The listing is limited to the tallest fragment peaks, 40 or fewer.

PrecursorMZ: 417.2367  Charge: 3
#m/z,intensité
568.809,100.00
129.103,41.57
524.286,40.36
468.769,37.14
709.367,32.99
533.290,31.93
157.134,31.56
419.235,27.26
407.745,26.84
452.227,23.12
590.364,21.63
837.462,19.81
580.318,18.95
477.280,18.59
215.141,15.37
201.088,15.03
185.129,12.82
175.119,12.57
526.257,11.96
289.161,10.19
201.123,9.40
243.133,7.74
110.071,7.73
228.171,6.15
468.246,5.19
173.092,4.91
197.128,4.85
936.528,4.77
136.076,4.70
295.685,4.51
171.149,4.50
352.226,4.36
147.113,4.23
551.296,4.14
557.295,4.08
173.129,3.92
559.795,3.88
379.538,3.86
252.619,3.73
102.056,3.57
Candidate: LAEVKEKYGGR
Conf.: 99%
Mods: none
Chemical formula: C55H92N16O17
Monoisotopic mass: 1248.6826 Da
Explained intensity: 68%
Bonds covered: 9 of 10
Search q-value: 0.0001
Residues whose order the peaks leave open: none
Peak labels: 102.056 is imm. E, 136.076 is imm. Y, 157.134 is a2, 173.092 is int AE-CO, 175.119 is y1, 185.129 is b2, 201.088 is int AE, 228.171 is int VK, 289.161 is y3, 379.538 is y10+++, 419.235 is y7++, 452.227 is y4, 468.769 is y8++, 524.286 is y9-H2O++, 533.290 is y9++, 568.809 is y10++, 580.318 is y5, 709.367 is y6, 837.462 is y7, 936.528 is y8

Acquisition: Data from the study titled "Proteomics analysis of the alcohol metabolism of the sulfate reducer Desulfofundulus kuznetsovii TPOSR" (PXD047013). Sample source (organism): Desulfofundulus sp. TPOSR. Recorded for this sample: strain: TPOSR (DSM 110707); genome: GCF_011393055.1; material: cells; treatment: lactate (20 mM) as electron donor; time: mid-exponential phase. Protein digestion was performed with trypsin. Mass spectrometer: Orbitrap Exploris 480. Fragmentation method: HCD.